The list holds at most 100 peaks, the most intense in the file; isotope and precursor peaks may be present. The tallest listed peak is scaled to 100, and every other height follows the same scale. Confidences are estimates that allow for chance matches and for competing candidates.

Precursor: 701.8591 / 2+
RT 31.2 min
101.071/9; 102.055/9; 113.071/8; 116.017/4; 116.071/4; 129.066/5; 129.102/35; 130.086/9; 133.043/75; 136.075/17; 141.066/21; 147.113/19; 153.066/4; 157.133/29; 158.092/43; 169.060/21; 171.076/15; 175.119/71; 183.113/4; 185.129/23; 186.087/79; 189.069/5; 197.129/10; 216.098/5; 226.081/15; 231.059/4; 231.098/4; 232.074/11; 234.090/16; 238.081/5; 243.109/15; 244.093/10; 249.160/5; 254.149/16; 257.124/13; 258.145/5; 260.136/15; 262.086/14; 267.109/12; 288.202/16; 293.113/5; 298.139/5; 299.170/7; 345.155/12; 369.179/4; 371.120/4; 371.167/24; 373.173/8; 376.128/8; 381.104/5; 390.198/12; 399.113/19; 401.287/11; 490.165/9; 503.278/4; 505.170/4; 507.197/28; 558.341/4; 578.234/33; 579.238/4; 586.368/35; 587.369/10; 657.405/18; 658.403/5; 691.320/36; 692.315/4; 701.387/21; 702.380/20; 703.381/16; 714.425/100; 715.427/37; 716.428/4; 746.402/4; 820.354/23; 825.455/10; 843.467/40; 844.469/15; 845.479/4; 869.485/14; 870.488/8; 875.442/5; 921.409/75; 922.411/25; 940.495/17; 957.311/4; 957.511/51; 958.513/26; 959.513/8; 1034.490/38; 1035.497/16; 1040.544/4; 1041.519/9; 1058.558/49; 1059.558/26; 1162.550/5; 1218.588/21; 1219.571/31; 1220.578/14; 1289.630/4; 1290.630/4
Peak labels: y1 at 175.119; y2 at 288.202; y3 at 401.287; y5 at 586.368; y6 at 657.405; y7 at 714.425; y8 at 843.467; y9 at 957.511; y10 at 1058.558; y11 at 1218.588; y12 at 1289.630; b2 at 185.129; b3 at 345.155; y1-NH3 at 158.092; y8-H2O at 825.455; y10-H2O at 1040.544; a2 at 157.133; int. GAG at 186.087; int. AGQ at 257.124; int. GQI at 299.170; int. C[Carbamidomethyl]TN at 376.128; int. C[Carbamidomethyl]TNE at 505.170; Imm-Q at 101.071; Imm-E at 102.055; Imm-C(cam) at 133.043; y5 13C at 587.369; y6 13C at 658.403; y7 13C at 715.427; y7 13C2 at 716.428; y8 13C at 844.469; y8 13C2 at 845.479; y9 13C at 958.513; y9 13C2 at 959.513; y10 13C at 1059.558; y12 13C at 1290.630
Candidate peptides:
1. LAC[Carbamidomethyl]TNEGAGQILR: 99%
PTMs: carbamidomethylation on C3; Elemental formula: C57H99N19O20S; Theoretical neutral mass: 1401.7034 Da; Precursor mass error: +0.1 ppm; Intensity explained: 50%; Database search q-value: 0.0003; Source protein: Uncharacterized protein (PTTT1_LOCUS7165, A0A8J9TEY1); Organism: Phaeodactylum tricornutum; Residues whose order the peaks leave open: G9-Q10

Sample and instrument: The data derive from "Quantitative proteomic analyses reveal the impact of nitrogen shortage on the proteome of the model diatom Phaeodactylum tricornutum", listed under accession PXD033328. This one is from Phaeodactylum tricornutum. Conditions of this sample: strain: Pt1 CCMP2561; material: cells; time: 7 days. Proteins were digested with trypsin. Fragment spectra were generated by HCD and measured on Q Exactive HF.